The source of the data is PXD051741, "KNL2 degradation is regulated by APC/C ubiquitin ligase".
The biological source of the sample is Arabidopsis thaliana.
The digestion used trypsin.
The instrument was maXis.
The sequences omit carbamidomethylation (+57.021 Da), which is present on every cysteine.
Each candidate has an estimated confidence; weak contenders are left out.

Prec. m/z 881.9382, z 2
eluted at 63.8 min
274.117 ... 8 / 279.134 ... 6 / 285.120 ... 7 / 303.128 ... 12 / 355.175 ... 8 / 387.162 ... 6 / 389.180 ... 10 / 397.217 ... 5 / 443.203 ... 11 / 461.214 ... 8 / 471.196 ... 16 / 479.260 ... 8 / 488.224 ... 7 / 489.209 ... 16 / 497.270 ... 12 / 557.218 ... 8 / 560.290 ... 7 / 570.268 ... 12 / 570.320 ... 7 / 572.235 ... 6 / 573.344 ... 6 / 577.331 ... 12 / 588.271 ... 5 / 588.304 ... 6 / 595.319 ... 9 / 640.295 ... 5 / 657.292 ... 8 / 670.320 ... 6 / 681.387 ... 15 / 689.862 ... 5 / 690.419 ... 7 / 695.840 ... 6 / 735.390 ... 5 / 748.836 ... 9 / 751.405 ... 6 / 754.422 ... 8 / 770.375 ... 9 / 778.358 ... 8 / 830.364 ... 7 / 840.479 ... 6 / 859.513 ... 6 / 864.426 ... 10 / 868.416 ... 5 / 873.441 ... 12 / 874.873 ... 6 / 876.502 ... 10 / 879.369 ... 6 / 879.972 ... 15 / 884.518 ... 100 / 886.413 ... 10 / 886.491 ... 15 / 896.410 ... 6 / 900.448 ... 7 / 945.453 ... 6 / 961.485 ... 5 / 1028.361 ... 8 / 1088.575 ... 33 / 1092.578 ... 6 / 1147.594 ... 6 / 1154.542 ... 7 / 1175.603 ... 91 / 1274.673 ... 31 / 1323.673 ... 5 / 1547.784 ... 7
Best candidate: SQSWVSPDWLTSLTR
P(correct): 99%
PTMs: none
Chemical formula: C79H119N21O25
Calculated mass: 1761.8686 Da
Error: -3.8 ppm
Share of listed intensity explained: 38%
Bonds covered: 8 of 14
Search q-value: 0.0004
Residues whose order the peaks leave open: S1-Q2, P7-D8, T11-R15
Explained peaks: 285.12: b3-H2O+ | 303.13: b3+ | 461.21: a4+ | 471.20: b4-H2O+ | 489.21: b4+ | 570.27: b5-H2O+ | 577.33: y5+ | 588.27: b5+ | 588.30: y10++ | 657.29: b6-H2O+ | 690.42: y6+ | 876.50: y7+ | 1088.58: y9+ | 1175.60: y10+ | 1274.67: y11+ | 1547.78: y13+